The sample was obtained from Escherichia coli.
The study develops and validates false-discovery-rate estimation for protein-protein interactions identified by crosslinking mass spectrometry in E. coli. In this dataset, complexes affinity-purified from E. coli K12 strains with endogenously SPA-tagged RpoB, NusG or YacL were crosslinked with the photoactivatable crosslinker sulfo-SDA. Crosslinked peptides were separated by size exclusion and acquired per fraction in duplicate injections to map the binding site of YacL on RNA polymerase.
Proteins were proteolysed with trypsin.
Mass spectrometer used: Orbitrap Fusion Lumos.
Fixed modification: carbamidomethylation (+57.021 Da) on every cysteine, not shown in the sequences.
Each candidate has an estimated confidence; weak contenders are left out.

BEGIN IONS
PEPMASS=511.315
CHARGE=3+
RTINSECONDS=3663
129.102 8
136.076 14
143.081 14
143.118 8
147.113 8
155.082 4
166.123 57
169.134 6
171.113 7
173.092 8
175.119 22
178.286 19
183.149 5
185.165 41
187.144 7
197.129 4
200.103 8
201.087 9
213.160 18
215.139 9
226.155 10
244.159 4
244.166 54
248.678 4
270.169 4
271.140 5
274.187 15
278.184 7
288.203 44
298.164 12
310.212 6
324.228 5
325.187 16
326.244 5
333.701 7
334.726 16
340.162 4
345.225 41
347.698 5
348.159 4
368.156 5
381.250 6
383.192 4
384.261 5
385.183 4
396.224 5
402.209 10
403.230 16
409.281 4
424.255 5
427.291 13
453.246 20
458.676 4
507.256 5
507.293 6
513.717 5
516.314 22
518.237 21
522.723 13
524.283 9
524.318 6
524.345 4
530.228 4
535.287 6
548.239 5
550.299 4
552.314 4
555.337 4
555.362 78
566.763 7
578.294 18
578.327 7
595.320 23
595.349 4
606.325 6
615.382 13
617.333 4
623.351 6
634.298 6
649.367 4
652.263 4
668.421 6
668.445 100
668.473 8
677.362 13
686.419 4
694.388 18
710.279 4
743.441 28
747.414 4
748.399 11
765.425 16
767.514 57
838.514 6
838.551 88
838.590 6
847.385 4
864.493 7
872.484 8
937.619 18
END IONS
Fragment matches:
mz,ion
147.113,y1
765.425,y6
864.493,y7
213.160,b2
668.445,b7
767.514,b8
129.102,y1-H2O
748.399,y6-NH3
424.255,b5-H2O
185.165,a2
Hits:
1. VIAASILVIMNLFK (favoured)
Observed mass: 1530.923 Da